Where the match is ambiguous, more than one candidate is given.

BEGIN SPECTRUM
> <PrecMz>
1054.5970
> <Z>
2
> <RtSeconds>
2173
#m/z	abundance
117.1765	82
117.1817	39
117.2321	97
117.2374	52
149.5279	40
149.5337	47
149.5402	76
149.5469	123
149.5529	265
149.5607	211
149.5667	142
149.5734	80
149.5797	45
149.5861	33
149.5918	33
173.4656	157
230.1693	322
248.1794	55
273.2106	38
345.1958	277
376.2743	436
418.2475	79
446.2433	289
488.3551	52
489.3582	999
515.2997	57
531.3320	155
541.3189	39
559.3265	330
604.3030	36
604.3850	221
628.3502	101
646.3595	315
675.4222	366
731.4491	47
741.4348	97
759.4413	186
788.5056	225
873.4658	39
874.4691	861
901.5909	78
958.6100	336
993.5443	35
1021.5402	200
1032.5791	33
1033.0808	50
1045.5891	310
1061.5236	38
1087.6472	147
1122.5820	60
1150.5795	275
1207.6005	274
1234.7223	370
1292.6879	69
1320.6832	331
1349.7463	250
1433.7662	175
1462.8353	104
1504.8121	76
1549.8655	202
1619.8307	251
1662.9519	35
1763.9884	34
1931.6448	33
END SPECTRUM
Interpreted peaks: intact tag = 230.1693, b1 = 345.1958, y1 = 376.2743, a2 = 418.2475, b2 = 446.2433, y2 = 489.3582, a3 = 531.3320, b3-H2O = 541.3189, b3 = 559.3265, y3 = 604.3850, b4-H2O = 628.3502, b4 = 646.3595, y4 = 675.4222, a5 = 731.4491, b5-H2O = 741.4348, b5 = 759.4413, y5 = 788.5056, b6 = 874.4691, y6 = 901.5909, y7 = 958.6100, a7 = 993.5443, b7 = 1021.5402, precursor-H2O^2 = 1045.5891, y8 = 1087.6472, a8 = 1122.5820, b8 = 1150.5795, b9 = 1207.6005, y9 = 1234.7223, a10 = 1292.6879, b10 = 1320.6832, y10 = 1349.7463, b11 = 1433.7662, y11 = 1462.8353, b12 = 1504.8121, y12 = 1549.8655, b13 = 1619.8307, y13 = 1662.9519, y14 = 1763.9884
Peptide: [TMT6plex]-DTISLDFEGLIADIK[TMT6plex] (confident)
Chemical formula: C90[13C]8H160N18[15N]2O30
Precursor mass error: -1.1 ppm
Matched intensity: 82%
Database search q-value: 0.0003
Species: Chaetomium thermophilum
Residues whose order the peaks leave open: none

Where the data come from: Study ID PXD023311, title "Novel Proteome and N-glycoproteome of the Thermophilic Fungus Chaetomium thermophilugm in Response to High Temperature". The material is from Thermochaetoides thermophila. The sample: strain: CGMCC 3.17990; material: mycelium; medium: CCM medium; time: 3 days growth; temperature: 30, 50 and 55 °C mixed in one TMT set; fraction: 1. Digestion of the proteins employed trypsin. Setup: Q Exactive Plus, HCD.